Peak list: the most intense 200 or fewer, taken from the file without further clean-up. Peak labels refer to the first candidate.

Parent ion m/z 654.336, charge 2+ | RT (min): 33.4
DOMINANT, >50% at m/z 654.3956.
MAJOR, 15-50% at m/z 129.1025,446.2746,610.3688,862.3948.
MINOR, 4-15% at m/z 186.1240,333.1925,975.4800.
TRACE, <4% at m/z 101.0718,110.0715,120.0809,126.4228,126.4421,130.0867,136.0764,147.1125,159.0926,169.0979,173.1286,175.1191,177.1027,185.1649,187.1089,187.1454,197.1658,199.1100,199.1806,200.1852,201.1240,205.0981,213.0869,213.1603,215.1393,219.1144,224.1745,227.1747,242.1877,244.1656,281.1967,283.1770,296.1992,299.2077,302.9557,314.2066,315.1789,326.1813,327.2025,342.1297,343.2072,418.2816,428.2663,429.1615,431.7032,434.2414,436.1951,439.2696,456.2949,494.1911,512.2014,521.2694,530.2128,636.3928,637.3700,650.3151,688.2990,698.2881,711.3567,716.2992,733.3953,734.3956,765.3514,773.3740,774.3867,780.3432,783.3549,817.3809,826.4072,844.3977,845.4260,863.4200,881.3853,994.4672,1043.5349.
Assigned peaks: y1+ = 147.1125 | y3+ = 434.2414 | y4+ = 521.2694 | y5+ = 650.3151 | y6+ = 765.3514 | y7+ = 862.3948 | y7++ = 431.7032 | b2+ = 205.0981 | b3+ = 333.1925 | b4+ = 446.2746 | b9+ = 975.4800 | y1-H2O+ = 129.1025 | y1-NH3+ = 130.0867 | y7-H2O+ = 844.3977 | b3-H2O+ = 315.1789 | b4-H2O+ = 428.2663 | a2+ = 177.1027 | a4+ = 418.2816 | internal-GK = 186.1240 | internal-PD = 213.0869 | internal-KI = 242.1877 | internal-GKI = 299.2077 | internal-PDE = 342.1297 | internal-PDES = 429.1615 | internal-PDEST = 530.2128 | F immonium = 120.0809 | W immonium = 159.0926
Possible peptides:
#1 FGKIPDESTWK 0.99
Modified residues: none
Calculated monoisotopic mass: 1306.6558 Da
Intensity explained: 42%
Protein match: phosphoserine transaminase (SMACR_04494, A0A8S9A163)
Location: 172-182

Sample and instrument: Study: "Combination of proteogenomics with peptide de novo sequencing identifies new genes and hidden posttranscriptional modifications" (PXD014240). Derived from Sordaria macrospora. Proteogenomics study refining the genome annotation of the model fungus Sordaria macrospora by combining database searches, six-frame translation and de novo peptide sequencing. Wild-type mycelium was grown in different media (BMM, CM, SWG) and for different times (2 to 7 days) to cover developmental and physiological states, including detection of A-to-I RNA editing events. Experimental condition: strain: R19027 (wild type); genotype: wild type; genome: PRJNA391581; material: mycelium; time: 7 days; medium: BMM liquid medium; method: trypsin digestion, pH 8. For digestion, trypsin was used.